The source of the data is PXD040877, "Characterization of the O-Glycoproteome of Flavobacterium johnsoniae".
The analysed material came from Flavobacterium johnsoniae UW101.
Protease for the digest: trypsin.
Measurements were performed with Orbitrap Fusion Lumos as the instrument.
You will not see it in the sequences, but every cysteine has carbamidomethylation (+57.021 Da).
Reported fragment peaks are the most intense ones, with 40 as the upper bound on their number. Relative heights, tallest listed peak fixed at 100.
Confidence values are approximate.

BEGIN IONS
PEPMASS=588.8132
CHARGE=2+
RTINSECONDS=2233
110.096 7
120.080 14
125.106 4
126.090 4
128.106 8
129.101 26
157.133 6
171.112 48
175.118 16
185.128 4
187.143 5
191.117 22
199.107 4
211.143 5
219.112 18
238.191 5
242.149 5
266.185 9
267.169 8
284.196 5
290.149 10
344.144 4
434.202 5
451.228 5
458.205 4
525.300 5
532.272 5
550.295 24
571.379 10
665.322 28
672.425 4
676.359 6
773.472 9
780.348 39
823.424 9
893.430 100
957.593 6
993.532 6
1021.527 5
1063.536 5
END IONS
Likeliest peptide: (+42.01)-LKLDDVFER (confidence 80%); or LK(+42.01)LDDVFER (confidence 10%)
Localization is not certain.
From protein: Band 7 protein (Fjoh_1007, A5FL74) | Protein positions: 124-132 | Species: Flavobacterium johnsoniae
Identified fragments for the leading candidate: immonium F = 120.080; a1 = 128.106; y1 = 175.118; b2-18 = 266.185; b2-17 = 267.169; b2 = 284.196; LDD internal = 344.144; y3-17 = 434.202; y3 = 451.228; y4 = 550.295; y5 = 665.322; y6 = 780.348; y7 = 893.430; y8 = 1021.527